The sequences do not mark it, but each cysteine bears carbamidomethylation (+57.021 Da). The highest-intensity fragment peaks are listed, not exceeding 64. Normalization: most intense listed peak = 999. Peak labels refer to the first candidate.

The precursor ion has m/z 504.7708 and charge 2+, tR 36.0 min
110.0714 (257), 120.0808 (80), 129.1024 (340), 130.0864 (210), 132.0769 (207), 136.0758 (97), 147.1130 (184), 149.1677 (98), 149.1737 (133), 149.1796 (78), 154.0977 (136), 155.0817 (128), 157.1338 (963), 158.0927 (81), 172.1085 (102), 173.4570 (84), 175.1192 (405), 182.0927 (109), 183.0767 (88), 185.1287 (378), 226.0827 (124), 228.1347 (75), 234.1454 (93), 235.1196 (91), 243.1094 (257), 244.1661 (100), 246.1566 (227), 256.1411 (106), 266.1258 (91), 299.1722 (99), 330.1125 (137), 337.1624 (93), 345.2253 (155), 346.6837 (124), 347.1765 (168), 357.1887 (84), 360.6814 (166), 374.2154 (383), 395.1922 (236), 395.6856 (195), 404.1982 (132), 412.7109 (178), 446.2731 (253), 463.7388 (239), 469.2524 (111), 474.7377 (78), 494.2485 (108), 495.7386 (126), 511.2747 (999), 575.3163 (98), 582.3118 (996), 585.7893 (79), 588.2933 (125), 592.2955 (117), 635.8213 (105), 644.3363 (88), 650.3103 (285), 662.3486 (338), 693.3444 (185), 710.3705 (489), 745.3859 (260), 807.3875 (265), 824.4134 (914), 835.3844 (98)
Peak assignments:
m/z 175.1192: y1
m/z 246.1566: y2
m/z 374.2154: y3
m/z 511.2747: y4
m/z 256.1411: y4(2+)
m/z 582.3118: y5
m/z 710.3705: y6
m/z 824.4134: y7
m/z 412.7109: y7(2+)
m/z 469.2524: y8(2+)
m/z 185.1287: b2
m/z 299.1722: b3
m/z 158.0927: y1-NH3
m/z 357.1887: y3-NH3
m/z 494.2485: y4-NH3
m/z 693.3444: y6-NH3
m/z 347.1765: y6-NH3(2+)
m/z 807.3875: y7-NH3
m/z 404.1982: y7-NH3(2+)
m/z 157.1338: a2
m/z 228.1347: internal LN
m/z 243.1094: internal NQ
m/z 266.1258: internal HQ
m/z 337.1624: internal QAH
m/z 110.0714: imm H
Suggested sequence: ALNQAHQAR, probability 0.99
PTMs: none
Calculated mass: 1007.5261 Da
Intensity explained: 58%
Bond coverage: 8 of 8
Order not shown by the fragments: none

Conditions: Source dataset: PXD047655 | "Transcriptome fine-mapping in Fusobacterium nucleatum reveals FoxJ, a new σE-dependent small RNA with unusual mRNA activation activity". This sample is of Fusobacterium nucleatum subsp. nucleatum ATCC 23726 origin. Sample conditions: strain: ATCC 23726; material: cells; genome: NZ_CP028109.1. Digested with trypsin. Spectra were acquired by HCD fragmentation; the instrument was Orbitrap Fusion.